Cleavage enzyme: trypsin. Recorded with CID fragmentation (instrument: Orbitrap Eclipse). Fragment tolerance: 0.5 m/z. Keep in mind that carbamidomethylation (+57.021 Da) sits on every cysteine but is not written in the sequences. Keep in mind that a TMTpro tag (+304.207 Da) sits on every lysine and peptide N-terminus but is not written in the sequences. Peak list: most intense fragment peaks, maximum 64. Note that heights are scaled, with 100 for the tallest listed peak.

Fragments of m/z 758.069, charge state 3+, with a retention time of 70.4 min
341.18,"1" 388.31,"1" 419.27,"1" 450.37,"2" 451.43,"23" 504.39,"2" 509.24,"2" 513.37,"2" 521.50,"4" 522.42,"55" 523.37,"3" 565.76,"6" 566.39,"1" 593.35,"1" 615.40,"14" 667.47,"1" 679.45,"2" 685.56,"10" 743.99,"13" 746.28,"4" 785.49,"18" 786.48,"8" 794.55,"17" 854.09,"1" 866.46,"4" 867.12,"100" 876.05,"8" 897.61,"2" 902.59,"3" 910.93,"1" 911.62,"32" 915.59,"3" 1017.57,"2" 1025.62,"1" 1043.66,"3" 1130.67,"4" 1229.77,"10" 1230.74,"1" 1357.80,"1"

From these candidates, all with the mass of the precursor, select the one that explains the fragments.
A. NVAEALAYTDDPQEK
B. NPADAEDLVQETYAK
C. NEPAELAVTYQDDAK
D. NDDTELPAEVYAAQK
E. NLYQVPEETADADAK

It's B: NPADAEDLVQETYAK. Matched b and y ion counts: 4 for A, 13 for B, 5 for C, 2 for D and 3 for E.

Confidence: high
Peak assignments: {"451.43": "y1", "504.39": "y2-18", "522.42": "y2", "523.37": "y2 iso1", "565.76": "b8^2+", "615.40": "b9^2+", "685.56": "y3", "743.99": "b11^2+", "785.49": "b12-18^2+", "794.55": "b12^2+", "867.12": "b13-18^2+", "876.05": "b13^2+", "902.59": "b6", "911.62": "b14^2+", "915.59": "y5", "1017.57": "b7", "1043.66": "y6", "1130.67": "b8", "1229.77": "b9", "1230.74": "b9 iso1", "1357.80": "b10"}